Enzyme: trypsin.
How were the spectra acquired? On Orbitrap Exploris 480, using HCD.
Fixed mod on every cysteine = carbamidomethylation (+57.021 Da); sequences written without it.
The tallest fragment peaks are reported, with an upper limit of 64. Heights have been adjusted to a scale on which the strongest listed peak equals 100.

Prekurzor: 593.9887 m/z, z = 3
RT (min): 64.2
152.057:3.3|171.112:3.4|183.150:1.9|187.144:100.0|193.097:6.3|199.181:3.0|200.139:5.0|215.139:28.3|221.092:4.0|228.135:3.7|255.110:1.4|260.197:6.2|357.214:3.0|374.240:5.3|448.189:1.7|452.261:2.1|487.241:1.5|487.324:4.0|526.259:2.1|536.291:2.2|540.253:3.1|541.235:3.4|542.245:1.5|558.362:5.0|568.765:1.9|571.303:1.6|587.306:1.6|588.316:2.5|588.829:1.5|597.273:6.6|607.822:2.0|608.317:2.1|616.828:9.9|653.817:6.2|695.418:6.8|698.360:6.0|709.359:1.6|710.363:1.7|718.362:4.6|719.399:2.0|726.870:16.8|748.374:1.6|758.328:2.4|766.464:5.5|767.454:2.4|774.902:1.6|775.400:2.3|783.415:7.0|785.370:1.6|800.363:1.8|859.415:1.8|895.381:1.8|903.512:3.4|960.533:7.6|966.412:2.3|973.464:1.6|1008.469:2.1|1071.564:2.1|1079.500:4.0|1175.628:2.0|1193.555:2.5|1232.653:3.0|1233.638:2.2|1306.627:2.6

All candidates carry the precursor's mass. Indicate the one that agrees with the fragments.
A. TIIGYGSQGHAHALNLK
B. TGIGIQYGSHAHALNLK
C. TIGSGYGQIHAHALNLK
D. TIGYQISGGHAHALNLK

Option A: TIIGYGSQGHAHALNLK. Matched b and y ions: 16 for A, 8 for B, 10 for C and 11 for D.

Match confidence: 0.99
Peak labels: int(IG) (171.112) | a2 (187.144) | int(GY-CO) (193.097) | int(LN-CO) (200.139) | b2 (215.139) | int(GY) (221.092) | int(LN) (228.135) | y2 (260.197) | y3-NH3 (357.214) | y3 (374.240) | y8^2 (452.261) | y4 (487.324) | y10-NH3^2 (536.291) | y5 (558.362) | y11^2 (588.316) | y12-H2O^2 (607.822) | y12-NH3^2 (608.317) | y12^2 (616.828) | y6 (695.418) | y13^2 (698.360) | y14-NH3^2 (718.362) | y14^2 (726.870) | y15-NH3^2 (774.902) | y15-NH3^2 13C (775.400) | y15^2 (783.415) | y8 (903.512) | y9 (960.533) | y10-NH3 (1071.564) | y11 (1175.628) | y12 (1232.653)